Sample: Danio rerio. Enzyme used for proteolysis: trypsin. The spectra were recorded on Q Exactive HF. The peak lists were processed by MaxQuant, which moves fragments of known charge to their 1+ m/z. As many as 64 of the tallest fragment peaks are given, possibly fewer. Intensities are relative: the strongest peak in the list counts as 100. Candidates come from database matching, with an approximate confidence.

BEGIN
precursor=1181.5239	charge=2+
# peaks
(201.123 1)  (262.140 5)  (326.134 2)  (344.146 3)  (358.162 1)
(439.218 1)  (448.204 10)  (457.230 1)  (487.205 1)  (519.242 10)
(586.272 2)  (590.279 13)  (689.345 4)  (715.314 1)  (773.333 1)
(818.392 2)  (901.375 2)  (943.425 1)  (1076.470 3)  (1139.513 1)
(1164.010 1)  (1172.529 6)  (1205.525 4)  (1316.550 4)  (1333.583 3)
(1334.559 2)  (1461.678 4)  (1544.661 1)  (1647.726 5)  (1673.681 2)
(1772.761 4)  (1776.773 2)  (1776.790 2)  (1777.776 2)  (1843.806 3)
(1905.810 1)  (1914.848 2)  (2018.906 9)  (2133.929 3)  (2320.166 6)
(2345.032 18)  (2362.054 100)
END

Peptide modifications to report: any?
No, there is none to report.

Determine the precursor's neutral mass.
Applying (m/z − 1.00728) × 2 yields 2361.033 Da.

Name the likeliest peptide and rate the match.
EVDLEEGEKQEEEEVAAGEDK - 99%

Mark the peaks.
262.140 y2+
448.204 y4+
519.242 y5+
590.279 y6+
689.345 y7+
818.392 y8+
1076.470 y10+
1205.525 y11+
1333.583 y12+
1461.678 y13+
1647.726 y15+
1776.773 y16+
1905.810 y17+
2018.906 y18+
2133.929 y19+
344.146 b3+
457.230 b4+
586.272 b5+
715.314 b6+
901.375 b8+
1544.661 b13+
1772.761 b15+
1843.806 b16+
1914.848 b17+
1316.550 y12-NH3+
326.134 b3-H2O+
439.218 b4-H2O+
1139.513 b10-H2O+
201.123 a2+
1172.529 precursor-H2O++
2362.054 precursor+
358.162 int(DLE)
487.205 int(DLEE)
1777.776 y16+ M+1

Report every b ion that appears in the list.
b3, b4, b5, b6, b8, b13, b15, b16 and b17.